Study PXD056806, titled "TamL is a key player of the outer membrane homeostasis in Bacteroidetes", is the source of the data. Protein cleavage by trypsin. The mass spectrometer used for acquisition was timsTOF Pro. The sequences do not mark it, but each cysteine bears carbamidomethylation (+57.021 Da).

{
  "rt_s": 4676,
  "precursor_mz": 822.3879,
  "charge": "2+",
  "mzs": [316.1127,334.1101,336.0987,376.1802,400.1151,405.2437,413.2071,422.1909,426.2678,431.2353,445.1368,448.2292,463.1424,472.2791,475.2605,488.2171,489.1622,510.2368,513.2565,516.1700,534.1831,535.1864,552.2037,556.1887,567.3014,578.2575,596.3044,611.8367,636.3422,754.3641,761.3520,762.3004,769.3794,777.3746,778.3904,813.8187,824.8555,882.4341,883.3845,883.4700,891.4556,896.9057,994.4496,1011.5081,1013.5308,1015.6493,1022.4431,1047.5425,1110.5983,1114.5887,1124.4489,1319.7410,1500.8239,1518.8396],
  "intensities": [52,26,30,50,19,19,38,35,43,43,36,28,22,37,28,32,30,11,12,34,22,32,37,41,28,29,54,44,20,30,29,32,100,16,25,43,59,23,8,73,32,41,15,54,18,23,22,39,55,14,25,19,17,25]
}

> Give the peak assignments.
376.1802 is y3 +DNK, 475.2605 is y4 +V, 769.3794 is y6 +FF, 1011.5081 is y8 +EL, 1110.5983 is y9 +V, 334.1101 is b3 +SMD, 463.1424 is b4 +E, 534.1831 is b5 +A, 762.3004 is b7 +VE, 1022.4431 is b9 +LF, 445.1368 is b4-H2O, 516.1700 is b5-H2O, 994.4496 is a9, 316.1127 is int(DEA)

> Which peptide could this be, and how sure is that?
SMDEAVELFFVDNK
Confidence: 0.99

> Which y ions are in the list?
y3, y4, y6, y8 and y9.